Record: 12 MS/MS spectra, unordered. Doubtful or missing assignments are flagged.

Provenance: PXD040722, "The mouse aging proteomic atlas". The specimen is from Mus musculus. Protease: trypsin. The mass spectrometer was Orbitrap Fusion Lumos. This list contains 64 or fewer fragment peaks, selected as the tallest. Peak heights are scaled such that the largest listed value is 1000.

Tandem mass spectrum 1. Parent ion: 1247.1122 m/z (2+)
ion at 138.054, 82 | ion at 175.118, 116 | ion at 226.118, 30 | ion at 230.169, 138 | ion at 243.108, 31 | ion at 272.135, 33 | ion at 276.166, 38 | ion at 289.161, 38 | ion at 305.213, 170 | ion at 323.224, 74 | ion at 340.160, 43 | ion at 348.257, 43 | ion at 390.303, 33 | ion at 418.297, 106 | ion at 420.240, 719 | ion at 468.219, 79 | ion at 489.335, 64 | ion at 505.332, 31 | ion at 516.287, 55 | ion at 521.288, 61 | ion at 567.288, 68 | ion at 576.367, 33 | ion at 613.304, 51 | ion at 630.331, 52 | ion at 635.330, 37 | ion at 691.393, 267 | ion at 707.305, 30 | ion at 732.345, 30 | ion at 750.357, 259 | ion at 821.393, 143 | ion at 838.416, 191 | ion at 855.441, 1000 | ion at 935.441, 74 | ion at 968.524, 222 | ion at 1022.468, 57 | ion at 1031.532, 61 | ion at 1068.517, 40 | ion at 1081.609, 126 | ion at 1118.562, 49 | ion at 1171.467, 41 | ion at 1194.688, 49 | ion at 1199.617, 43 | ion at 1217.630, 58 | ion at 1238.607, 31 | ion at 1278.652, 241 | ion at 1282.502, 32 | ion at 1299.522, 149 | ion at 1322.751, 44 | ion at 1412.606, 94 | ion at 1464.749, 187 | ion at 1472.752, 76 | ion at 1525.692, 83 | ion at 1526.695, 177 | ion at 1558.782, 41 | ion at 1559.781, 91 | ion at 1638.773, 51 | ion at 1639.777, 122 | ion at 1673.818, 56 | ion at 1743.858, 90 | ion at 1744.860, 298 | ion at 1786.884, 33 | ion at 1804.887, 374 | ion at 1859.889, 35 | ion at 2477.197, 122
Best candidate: [+304.2071]-N[+0.9840]TNDANSC[+45.9877]QIIIPQNQVNR
Estimated confidence: strong, 90%
Next best: nothing close
Peak assignments:
ion	m/z
y1	175.12
y2	289.16
y4	516.29
y5	630.33
y7	855.44
y8	968.52
y9	1081.61
y10	1194.69
y11	1322.75
y13	1558.78
y15	1743.86
b1	420.24
b2	521.29
b3	635.33
b4	750.36
b5	821.39
b6	935.44
b7	1022.47
b8	1171.47
b9	1299.52
b10	1412.61
b11	1525.69
b12	1638.77
y2-NH3	272.14
y5-NH3	613.30
y7-NH3	838.42
b4-H2O	732.35
b9-NH3	1282.50
internal PQ	226.12
internal QN	243.11
internal PQN	340.16
internal PQNQ	468.22
internal PQNQV	567.29
cleaved tag	305.21

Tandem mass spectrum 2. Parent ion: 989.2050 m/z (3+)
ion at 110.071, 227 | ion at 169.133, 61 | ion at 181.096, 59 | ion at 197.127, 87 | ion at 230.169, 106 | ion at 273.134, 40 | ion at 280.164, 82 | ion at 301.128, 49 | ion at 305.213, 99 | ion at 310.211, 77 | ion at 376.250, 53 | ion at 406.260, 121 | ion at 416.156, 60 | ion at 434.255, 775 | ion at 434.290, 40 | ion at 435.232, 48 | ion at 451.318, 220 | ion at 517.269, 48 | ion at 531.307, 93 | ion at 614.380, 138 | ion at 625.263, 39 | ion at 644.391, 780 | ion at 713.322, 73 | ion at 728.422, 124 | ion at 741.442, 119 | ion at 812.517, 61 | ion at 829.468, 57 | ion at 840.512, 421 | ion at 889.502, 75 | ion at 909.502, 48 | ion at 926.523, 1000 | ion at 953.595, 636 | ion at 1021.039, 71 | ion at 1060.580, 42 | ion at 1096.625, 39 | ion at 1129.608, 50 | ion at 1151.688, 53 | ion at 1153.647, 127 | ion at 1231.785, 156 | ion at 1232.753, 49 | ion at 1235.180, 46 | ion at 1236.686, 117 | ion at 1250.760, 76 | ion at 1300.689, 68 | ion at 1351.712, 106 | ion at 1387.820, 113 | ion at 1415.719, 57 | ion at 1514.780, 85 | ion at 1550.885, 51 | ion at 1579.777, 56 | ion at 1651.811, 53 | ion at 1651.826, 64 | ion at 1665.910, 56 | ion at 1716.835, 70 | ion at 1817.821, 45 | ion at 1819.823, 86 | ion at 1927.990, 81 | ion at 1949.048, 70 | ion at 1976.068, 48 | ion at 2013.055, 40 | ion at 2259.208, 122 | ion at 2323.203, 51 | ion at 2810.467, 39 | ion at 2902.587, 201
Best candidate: [+304.2071]-EPIPVLPTVHYN[+0.9840]M[+15.9949]GGIPTNYK[+304.2071]
Estimated confidence: very strong, 99%
Next best: nothing close
Peak assignments:
ion	m/z
y1	451.32
y2	614.38
y3	728.42
y4	829.47
y5	926.52
y7	1096.63
y8	1153.65
y9	1300.69
y10	1415.72
b1	434.26
b2	531.31
b3	644.39
b4	741.44
b5	840.51
b6	953.60
b8	1151.69
b9	1250.76
b10	1387.82
b11	1550.89
b12	1665.91
y1-NH3	434.29
y5-NH3	909.50
y9-CH4SO	1236.69
y10-CH4SO	1351.71
y11-CH4SO	1514.78
y12-CH4SO	1651.83
b9-H2O	1232.75
b16-CH4SO	1976.07
a1	406.26
a5	812.52
internal PV-CO	169.13
internal PV	197.13
internal HY-CO	273.13
internal HY	301.13
internal IPV	310.21
internal HYN[+0.9840]	416.16
internal PTVH	435.23
internal PTVHYN[+0.9840]	713.32
imm H	110.07
cleaved tag	305.21

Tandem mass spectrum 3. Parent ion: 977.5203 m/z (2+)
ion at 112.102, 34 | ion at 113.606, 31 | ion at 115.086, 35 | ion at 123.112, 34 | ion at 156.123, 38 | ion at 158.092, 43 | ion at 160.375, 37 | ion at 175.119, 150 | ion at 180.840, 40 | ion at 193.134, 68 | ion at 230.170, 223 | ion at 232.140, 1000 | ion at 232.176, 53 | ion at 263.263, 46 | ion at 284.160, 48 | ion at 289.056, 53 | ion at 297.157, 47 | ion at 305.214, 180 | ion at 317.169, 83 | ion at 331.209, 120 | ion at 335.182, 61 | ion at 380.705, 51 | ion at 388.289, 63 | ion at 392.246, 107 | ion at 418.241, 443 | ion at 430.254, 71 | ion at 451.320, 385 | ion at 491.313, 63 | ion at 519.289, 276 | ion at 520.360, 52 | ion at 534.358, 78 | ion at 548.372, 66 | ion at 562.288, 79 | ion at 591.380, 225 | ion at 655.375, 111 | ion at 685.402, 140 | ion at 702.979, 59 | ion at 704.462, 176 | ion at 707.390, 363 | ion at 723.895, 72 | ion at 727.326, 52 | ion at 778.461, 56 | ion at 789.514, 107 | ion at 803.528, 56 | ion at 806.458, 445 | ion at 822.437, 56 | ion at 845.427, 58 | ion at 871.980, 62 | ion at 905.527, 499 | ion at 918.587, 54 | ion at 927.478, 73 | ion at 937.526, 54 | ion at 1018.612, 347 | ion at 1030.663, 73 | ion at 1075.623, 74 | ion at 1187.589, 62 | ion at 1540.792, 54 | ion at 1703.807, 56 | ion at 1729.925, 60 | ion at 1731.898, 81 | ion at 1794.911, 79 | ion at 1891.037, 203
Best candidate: [+304.2071]-SVTDVVIGPLC[+45.9877]TSVGR as its M+1 isotope
Estimated confidence: strong, 90%
Next best: nothing close
Peak assignments:
ion	m/z
y1	175.12
y2	232.14
y3	331.21
y4	418.24
y5	519.29
b1	392.25
b2	491.31
b4	707.39
b5	806.46
b6	905.53
b7	1018.61
b8	1075.62
y1-NH3	158.09
a5	778.46
cleaved tag	305.21

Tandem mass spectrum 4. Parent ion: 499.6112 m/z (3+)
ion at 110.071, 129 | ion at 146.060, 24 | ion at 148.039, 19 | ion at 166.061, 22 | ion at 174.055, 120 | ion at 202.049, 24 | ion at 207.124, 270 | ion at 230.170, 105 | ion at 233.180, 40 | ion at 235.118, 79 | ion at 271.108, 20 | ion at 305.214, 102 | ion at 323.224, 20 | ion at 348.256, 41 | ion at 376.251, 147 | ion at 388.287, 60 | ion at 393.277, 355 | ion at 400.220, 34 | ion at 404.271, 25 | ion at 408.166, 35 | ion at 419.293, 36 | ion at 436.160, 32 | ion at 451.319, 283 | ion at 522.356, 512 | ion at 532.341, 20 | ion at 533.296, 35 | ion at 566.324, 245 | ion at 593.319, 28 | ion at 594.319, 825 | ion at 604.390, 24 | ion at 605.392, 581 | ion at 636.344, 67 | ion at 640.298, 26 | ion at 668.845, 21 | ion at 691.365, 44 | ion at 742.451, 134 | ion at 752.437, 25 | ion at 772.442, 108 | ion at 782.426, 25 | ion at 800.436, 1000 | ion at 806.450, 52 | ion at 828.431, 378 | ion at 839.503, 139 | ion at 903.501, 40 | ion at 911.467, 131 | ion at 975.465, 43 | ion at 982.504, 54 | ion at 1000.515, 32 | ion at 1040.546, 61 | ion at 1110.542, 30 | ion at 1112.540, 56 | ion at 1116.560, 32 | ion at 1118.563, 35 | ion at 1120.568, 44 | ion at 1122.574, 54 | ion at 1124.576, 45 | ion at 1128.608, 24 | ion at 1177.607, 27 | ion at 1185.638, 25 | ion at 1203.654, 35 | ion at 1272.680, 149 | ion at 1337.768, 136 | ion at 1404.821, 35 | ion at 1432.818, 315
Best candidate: [+304.2071]-AW[+31.9898]PHM[+15.9949]AK[+304.2071]
Estimated confidence: strong, 90%
Next best: nothing close
Peak assignments:
ion	m/z
y1	451.32
y2	522.36
y4	806.45
y5	903.50
b1	376.25
b2	594.32
b3	691.37
b4	828.43
b5	975.47
y3-CH4SO	605.39
y4-CH4SO	742.45
y5-CH4SO	839.50
b5-CH4SO	911.47
b6-CH4SO	982.50
a1	348.26
a2	566.32
a4	800.44
imm H	110.07
cleaved tag	305.21

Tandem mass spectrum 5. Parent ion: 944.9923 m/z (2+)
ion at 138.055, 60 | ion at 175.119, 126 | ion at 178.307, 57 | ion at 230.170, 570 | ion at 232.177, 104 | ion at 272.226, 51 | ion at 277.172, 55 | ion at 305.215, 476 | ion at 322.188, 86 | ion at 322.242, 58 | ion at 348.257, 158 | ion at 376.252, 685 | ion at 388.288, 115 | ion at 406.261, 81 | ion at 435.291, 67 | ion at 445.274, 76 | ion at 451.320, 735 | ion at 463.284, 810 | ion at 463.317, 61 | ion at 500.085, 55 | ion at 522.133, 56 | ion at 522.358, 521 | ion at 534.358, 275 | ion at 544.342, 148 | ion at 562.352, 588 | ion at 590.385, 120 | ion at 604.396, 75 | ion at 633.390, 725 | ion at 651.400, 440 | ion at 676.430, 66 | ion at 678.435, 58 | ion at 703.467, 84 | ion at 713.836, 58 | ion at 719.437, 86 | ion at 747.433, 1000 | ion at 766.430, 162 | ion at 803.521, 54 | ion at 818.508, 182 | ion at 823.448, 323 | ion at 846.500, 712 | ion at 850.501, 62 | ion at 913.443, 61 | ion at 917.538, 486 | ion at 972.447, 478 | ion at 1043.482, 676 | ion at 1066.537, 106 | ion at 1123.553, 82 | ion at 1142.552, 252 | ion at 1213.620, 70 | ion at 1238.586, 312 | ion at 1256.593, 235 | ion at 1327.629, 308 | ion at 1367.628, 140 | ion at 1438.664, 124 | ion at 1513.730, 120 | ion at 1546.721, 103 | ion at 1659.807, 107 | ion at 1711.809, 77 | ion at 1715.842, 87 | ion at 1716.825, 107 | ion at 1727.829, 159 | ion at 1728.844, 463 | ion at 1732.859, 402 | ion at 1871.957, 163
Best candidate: [+304.2071]-ASVANVAC[+45.9877]GDEAK[+304.2071]
Estimated confidence: strong, 90%
Next best: nothing close
Peak assignments:
ion	m/z
y1	451.32
y2	522.36
y3	651.40
y4	766.43
y5	823.45
y6	972.45
y7	1043.48
y8	1142.55
y9	1256.59
y10	1327.63
y12	1513.73
b1	376.25
b2	463.28
b3	562.35
b4	633.39
b5	747.43
b6	846.50
b7	917.54
b8	1066.54
b9	1123.55
b10	1238.59
b11	1367.63
b12	1438.66
b2-H2O	445.27
b3-H2O	544.34
a1	348.26
a2	435.29
a3	534.36
a5	719.44
a6	818.51
cleaved tag	305.22

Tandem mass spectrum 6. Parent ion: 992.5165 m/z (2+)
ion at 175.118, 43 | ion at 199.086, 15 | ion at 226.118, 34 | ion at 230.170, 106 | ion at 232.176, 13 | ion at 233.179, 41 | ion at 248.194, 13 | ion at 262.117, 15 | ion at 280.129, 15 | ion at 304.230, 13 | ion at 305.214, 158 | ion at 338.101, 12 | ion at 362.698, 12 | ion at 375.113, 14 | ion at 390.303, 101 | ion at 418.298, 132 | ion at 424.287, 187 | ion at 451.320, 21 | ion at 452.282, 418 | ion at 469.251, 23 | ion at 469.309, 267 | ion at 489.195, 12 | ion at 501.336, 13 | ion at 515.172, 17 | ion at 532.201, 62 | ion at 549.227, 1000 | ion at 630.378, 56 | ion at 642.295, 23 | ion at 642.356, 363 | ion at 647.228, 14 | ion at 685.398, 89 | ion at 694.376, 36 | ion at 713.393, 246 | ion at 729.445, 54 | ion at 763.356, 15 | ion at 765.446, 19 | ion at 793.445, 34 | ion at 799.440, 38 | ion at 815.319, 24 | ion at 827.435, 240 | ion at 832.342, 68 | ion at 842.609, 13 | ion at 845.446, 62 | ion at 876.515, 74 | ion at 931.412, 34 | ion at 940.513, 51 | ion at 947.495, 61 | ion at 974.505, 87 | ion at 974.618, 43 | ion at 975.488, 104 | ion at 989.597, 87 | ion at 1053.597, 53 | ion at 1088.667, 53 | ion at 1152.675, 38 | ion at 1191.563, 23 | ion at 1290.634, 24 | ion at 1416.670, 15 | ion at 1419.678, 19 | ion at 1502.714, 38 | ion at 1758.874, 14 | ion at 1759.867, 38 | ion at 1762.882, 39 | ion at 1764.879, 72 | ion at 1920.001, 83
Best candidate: [+304.2071]-IM[+15.9949]EVFLVPADPQC[+45.9877]R
Estimated confidence: moderate, 80%
Next best: nothing close
Peak assignments:
ion	m/z
y1	175.12
y4	549.23
y7	832.34
y8	931.41
y10	1191.56
y11	1290.63
y12	1419.68
b1	418.30
b3	694.38
b4	793.45
b5	940.51
b6	1053.60
b7	1152.68
y4-NH3	532.20
y5-NH3	647.23
y7-NH3	815.32
y13-CH4SO	1502.71
b2-CH4SO	501.34
b3-CH4SO	630.38
b4-CH4SO	729.45
b5-CH4SO	876.52
b6-CH4SO	989.60
b7-CH4SO	1088.67
a1	390.30
a4	765.45
internal PQC[+45.9877]	375.11
cleaved tag	305.21

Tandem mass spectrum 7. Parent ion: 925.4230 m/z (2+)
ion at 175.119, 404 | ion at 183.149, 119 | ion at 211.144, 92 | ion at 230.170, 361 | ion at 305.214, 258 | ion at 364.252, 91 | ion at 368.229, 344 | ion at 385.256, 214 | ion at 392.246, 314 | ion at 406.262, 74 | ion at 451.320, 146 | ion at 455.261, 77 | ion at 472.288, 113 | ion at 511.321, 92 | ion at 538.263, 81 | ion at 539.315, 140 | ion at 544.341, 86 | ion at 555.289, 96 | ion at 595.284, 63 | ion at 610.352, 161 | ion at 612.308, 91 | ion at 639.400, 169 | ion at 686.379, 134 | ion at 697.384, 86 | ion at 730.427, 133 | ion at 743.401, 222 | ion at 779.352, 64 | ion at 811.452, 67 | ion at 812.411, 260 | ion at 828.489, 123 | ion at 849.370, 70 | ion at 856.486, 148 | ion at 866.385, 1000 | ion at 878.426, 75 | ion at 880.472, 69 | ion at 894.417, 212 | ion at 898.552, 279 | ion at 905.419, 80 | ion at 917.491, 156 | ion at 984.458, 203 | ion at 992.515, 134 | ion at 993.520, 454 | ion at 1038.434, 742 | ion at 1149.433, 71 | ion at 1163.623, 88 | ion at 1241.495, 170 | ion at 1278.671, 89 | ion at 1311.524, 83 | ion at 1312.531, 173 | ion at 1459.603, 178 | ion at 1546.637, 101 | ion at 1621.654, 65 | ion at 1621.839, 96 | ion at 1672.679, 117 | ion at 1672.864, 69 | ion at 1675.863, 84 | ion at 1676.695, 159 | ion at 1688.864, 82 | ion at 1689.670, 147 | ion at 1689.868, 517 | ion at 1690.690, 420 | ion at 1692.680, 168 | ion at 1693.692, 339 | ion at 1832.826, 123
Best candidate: [+304.2071]-SFASDGDSGTC[+45.9877]SPLR
Estimated confidence: strong, 90%
Next best: nothing close
Peak assignments:
ion	m/z
y1	175.12
y3	385.26
y4	472.29
y7	779.35
y8	866.39
y10	1038.43
y13	1311.52
b1	392.25
b2	539.32
b3	610.35
b4	697.38
b5	812.41
b7	984.46
y3-NH3	368.23
y4-NH3	455.26
a1	364.25
a2	511.32
cleaved tag	305.21

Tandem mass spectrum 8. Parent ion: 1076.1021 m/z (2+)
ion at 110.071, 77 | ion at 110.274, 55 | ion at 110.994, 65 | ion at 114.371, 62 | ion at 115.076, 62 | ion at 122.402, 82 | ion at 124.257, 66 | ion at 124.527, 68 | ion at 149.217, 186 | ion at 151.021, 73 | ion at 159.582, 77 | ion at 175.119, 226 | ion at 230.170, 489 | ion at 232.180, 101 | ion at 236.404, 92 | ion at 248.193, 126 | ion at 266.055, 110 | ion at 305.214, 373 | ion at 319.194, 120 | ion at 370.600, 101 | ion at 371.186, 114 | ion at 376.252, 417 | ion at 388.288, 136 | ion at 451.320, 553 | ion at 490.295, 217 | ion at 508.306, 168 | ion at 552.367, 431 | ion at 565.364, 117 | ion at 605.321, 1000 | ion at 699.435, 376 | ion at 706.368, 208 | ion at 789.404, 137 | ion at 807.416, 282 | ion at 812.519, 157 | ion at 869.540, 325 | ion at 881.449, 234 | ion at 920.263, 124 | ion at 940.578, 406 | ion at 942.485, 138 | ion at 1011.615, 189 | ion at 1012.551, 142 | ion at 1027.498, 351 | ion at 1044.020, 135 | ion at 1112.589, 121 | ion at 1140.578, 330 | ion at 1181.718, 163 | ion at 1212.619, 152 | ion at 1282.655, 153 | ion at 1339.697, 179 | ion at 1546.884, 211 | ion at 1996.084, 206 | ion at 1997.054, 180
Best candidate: [+304.2071]-ANN[+0.9840]TTYGLAAGLFTK[+304.2071]
Estimated confidence: very strong, 99%
Next best: nothing close
Peak assignments:
ion	m/z
y1	451.32
y2	552.37
y3	699.44
y4	812.52
y5	869.54
y6	940.58
y7	1011.62
y9	1181.72
y12	1546.88
b1	376.25
b2	490.30
b3	605.32
b4	706.37
b5	807.42
b7	1027.50
b8	1140.58
b10	1282.66
b5-H2O	789.40
a8	1112.59
cleaved tag	305.21

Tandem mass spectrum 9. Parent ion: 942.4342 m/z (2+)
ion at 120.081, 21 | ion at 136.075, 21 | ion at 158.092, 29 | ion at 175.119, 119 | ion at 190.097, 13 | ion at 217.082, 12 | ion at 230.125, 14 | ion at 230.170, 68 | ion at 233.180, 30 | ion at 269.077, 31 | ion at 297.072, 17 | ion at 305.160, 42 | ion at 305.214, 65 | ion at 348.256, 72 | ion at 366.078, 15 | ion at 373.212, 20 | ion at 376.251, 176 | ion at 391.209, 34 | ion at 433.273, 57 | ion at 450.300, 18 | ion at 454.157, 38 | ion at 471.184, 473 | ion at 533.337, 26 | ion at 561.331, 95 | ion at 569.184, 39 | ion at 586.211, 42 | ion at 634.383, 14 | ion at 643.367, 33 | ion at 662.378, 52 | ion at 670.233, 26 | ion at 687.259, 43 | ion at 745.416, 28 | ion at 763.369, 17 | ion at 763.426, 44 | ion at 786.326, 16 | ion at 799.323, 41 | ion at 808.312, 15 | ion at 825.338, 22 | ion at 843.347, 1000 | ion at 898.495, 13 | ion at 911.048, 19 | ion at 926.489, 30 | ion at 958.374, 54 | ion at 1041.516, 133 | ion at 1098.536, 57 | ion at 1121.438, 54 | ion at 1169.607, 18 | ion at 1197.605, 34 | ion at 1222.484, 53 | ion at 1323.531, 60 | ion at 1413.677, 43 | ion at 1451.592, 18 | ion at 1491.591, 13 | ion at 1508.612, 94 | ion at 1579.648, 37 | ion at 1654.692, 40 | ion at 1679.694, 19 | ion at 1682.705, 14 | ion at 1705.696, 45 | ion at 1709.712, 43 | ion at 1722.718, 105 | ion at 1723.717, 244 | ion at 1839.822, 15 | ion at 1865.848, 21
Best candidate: [+304.2071]-AGQTTYN[+0.9840]GVTDC[+45.9877]FR
Estimated confidence: strong, 90%
Next best: nothing close
Peak assignments:
ion	m/z
y1	175.12
y3	471.18
y4	586.21
y5	687.26
y6	786.33
y7	843.35
y8	958.37
y9	1121.44
y10	1222.48
y11	1323.53
y12	1451.59
y13	1508.61
b1	376.25
b2	433.27
b3	561.33
b4	662.38
b5	763.43
b6	926.49
b7	1041.52
b8	1098.54
b9	1197.61
b11	1413.68
y1-NH3	158.09
y2-NH3	305.16
y3-NH3	454.16
y4-NH3	569.18
y5-NH3	670.23
y7-H2O	825.34
y13-NH3	1491.59
b5-H2O	745.42
a1	348.26
a3	533.34
a4	634.38
a6	898.50
a9	1169.61
internal TD	217.08
internal C[+45.9877]F-CO	269.08
internal C[+45.9877]F	297.07
internal TDC[+45.9877]	366.08
imm F	120.08
imm Y	136.08
cleaved tag	305.21

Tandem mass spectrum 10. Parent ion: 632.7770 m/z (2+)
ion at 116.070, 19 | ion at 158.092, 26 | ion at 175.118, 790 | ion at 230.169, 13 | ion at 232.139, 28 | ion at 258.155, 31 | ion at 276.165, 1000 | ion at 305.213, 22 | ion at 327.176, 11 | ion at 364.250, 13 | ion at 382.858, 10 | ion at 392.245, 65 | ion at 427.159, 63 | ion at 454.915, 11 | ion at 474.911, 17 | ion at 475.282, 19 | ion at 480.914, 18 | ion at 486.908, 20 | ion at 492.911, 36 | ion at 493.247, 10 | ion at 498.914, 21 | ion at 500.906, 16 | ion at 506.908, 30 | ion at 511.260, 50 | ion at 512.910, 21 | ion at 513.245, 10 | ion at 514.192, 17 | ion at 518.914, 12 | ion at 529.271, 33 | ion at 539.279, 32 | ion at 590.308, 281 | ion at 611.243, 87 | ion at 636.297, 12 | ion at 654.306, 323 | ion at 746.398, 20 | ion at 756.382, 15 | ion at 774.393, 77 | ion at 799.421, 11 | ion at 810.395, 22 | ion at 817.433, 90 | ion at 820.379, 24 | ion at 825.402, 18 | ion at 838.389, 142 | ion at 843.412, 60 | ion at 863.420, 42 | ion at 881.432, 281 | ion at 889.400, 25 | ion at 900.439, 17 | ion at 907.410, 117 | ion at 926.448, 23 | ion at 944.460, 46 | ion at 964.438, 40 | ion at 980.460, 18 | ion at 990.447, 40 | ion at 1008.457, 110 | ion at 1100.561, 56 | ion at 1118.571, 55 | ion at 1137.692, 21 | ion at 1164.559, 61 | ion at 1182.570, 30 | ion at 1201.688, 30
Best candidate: [+304.2071]-SM[+15.9949]DPSC[+47.9847]TR
Estimated confidence: weak, 40%
Next best: nothing close
Peak assignments:
ion	m/z
y1	175.12
y2	276.17
y3	427.16
y4	514.19
y5	611.24
b1	392.25
b2	539.28
b3	654.31
b5	838.39
y1-NH3	158.09
y2-H2O	258.16
b2-CH4SO	475.28
b3-CH4SO	590.31
b3-H2O	636.30
b5-CH4SO	774.39
b5-H2O	820.38
a1	364.25
a5	810.40
cleaved tag	305.21

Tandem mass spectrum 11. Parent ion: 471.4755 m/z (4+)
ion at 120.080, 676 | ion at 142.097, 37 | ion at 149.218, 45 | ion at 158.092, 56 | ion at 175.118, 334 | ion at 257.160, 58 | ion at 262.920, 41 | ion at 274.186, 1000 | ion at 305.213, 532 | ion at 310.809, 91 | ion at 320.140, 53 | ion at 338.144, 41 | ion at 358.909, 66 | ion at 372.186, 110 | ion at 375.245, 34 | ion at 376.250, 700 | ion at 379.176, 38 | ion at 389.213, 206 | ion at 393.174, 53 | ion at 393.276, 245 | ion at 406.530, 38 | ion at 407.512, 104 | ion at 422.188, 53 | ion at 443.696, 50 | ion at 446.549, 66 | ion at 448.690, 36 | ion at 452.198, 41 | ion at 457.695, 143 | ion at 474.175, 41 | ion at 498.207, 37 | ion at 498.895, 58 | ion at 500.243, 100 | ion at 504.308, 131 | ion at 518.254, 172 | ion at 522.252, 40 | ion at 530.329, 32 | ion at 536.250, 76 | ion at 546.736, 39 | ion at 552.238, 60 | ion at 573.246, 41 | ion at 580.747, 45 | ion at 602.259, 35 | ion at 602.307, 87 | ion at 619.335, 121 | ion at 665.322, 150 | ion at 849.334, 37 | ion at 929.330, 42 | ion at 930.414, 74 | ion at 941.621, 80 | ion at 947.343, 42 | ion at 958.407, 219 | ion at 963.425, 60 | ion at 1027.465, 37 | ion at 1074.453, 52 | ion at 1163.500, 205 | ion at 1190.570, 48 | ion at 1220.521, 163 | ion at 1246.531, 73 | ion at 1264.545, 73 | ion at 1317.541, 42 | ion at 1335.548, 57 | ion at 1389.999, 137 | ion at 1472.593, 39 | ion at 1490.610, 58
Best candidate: [+304.2071]-AQDTAELFFEDVR + a calcium ion in place of two protons (+37.947 Da) (site open)
Estimated confidence: strong, 90%
Next best: nothing close
Peak assignments:
ion	m/z
y1	175.12
y2	274.19
y3	389.21
y4	518.25
y5	665.32
y8++	546.74
y9	1163.50
y10	1264.55
b1	376.25
b2	504.31
b3	619.34
b6	958.41
y1-NH3	158.09
y2-NH3	257.16
y3-NH3	372.19
y4-H2O	500.24
y8-H2O	1074.45
y9-H2O++	573.25
y10-H2O	1246.53
y12-NH3	1490.61
b3-NH3	602.31
a6	930.41
imm F	120.08
cleaved tag	305.21

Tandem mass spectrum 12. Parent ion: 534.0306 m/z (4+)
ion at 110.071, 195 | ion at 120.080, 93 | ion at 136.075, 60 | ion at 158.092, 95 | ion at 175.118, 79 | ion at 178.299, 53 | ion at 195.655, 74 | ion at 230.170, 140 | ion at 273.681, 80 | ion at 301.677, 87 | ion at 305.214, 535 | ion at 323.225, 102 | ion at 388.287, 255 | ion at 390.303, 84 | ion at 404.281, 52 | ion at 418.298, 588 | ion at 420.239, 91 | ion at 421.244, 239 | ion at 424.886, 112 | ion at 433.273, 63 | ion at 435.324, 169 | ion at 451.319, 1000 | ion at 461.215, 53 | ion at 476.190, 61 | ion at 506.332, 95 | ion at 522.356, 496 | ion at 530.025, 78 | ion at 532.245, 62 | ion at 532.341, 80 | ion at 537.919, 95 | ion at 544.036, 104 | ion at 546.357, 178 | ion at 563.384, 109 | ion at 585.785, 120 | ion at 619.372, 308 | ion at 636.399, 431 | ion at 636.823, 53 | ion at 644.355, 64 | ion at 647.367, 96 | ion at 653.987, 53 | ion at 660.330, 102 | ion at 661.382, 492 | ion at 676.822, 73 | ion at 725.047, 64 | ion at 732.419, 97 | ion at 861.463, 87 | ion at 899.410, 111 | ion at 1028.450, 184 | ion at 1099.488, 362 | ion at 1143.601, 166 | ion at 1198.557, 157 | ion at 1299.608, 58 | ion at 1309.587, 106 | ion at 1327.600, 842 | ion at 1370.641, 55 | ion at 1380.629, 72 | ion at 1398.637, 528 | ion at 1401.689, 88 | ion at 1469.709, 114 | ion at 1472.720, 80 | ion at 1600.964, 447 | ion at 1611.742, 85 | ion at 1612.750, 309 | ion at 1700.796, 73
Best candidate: [+304.2071]-LQDAEEAVEAVNAK[+304.2071] + a calcium ion in place of two protons (+37.947 Da) (site open)
Estimated confidence: strong, 90%
Next best: nothing close
Peak assignments:
ion	m/z
y1	451.32
y2	522.36
y3	636.40
y9++	636.82
y10	1401.69
y11	1472.72
b1	418.30
b2	546.36
b3	661.38
b4	732.42
b5	861.46
b6	1028.45
b7	1099.49
b8	1198.56
b9	1327.60
b10	1398.64
b12	1611.74
y3-NH3	619.37
b3-NH3	644.36
b9-H2O	1309.59
b10-H2O	1380.63
a1	390.30
a9	1299.61
a10	1370.64
cleaved tag	305.21